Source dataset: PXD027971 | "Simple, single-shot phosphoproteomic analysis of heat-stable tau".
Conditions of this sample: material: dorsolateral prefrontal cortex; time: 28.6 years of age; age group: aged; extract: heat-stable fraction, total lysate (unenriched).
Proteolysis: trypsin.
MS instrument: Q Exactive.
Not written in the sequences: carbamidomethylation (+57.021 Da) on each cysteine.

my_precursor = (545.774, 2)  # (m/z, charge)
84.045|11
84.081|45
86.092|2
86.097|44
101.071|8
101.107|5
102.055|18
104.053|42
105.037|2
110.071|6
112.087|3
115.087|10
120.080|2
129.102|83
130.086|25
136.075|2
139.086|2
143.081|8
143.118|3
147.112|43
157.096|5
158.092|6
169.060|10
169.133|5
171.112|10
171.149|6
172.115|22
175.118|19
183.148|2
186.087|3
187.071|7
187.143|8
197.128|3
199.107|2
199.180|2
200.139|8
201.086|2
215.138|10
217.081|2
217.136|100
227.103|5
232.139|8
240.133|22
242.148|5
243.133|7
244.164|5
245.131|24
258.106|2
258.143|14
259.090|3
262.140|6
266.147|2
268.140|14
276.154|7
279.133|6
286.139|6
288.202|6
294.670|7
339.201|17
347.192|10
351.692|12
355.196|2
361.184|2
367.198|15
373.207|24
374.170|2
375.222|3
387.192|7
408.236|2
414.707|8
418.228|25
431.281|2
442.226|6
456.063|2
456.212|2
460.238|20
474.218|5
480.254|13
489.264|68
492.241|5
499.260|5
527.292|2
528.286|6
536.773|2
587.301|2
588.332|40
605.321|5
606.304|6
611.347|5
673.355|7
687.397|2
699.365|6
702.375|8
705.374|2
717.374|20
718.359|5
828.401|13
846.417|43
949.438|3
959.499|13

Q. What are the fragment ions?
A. 147.112 -> y1 +K, 276.154 -> y2 +E, 373.207 -> y3 +P, 460.238 -> y4 +S, 588.332 -> y5 +K, 294.670 -> y5^2+, 717.374 -> y6 +E, 846.417 -> y7 +E, 959.499 -> y8 +L, 480.254 -> y8^2+, 245.131 -> b2 +ML, 374.170 -> b3 +E, 129.102 -> y1-H2O, 130.086 -> y1-NH3, 258.143 -> y2-H2O, 355.196 -> y3-H2O, 442.226 -> y4-H2O, 699.365 -> y6-H2O, 828.401 -> y7-H2O, 414.707 -> y7-H2O^2+, 217.136 -> a2, 536.773 -> p-H2O^2+, 199.107 -> internal-PE-CO, 215.138 -> internal-LE-CO, 227.103 -> internal-PE, 243.133 -> internal-LE, 259.090 -> internal-EE, 474.218 -> internal-EEKS, 84.045 -> immonium E-H2O, 84.081 -> immonium K-NH3, 86.097 -> immonium L/I, 101.107 -> immonium K, 102.055 -> immonium E, 104.053 -> immonium M

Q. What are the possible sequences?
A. MLEEKSPEK (confidence 99%)

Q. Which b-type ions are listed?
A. b2 and b3.

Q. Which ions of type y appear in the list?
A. y1, y2, y3, y4, y5, y6, y7 and y8.

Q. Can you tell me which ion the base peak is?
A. m/z 217.136 = a2; the first 2 residues (ML), charge 1+, minus CO.